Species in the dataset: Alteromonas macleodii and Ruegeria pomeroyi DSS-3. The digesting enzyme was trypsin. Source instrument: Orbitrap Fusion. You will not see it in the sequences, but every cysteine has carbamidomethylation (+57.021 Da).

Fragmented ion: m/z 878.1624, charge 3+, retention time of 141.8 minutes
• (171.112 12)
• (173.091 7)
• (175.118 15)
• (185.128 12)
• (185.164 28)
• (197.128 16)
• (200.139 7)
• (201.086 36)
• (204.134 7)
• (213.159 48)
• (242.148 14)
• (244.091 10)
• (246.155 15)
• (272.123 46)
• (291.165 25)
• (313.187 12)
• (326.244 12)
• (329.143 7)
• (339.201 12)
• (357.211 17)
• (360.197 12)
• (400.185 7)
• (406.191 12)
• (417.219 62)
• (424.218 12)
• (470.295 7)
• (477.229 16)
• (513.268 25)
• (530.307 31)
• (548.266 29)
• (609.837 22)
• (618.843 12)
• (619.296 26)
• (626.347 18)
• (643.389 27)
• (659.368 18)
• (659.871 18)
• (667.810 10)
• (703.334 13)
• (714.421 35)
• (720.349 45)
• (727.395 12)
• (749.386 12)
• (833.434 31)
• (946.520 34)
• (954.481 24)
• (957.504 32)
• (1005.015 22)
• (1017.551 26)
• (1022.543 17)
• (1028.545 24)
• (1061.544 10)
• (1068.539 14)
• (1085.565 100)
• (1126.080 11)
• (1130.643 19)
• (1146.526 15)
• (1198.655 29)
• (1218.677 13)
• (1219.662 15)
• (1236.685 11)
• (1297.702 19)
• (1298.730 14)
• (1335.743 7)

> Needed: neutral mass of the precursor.
From (m/z − 1.00728) × 3 we get 2631.465 Da.

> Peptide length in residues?
Residue count: 27.

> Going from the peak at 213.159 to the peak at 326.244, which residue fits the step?
For a gap of 113.085, the match is leucine or isoleucine (L/I), with residue mass 113.084.

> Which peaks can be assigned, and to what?
mz,ion
171.112,internal LG
173.091,internal AE-CO
175.118,y1
185.128,internal AL
185.164,a2
201.086,internal AE
213.159,b2
242.148,internal LGA
244.091,internal NE
246.155,y2
272.123,internal AAE
326.244,b3
329.143,internal SGPS
360.197,y3
417.219,y4
424.218,internal PSPAA
470.295,b5
513.268,y5-NH3
530.307,y5
643.389,y6
714.421,y7
957.504,y9
1022.543,b11
1028.545,y10
1068.539,y11-NH3
1085.565,y11
1198.655,y12
1218.677,b13-H2O
1236.685,b13
1297.702,y13
1335.743,b14

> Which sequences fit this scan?
VLISGPSPAAEITVVLGANEALLGNAR, 0.99

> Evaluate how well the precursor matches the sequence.
+2.2 ppm, based on a calculated m/z of 878.1605.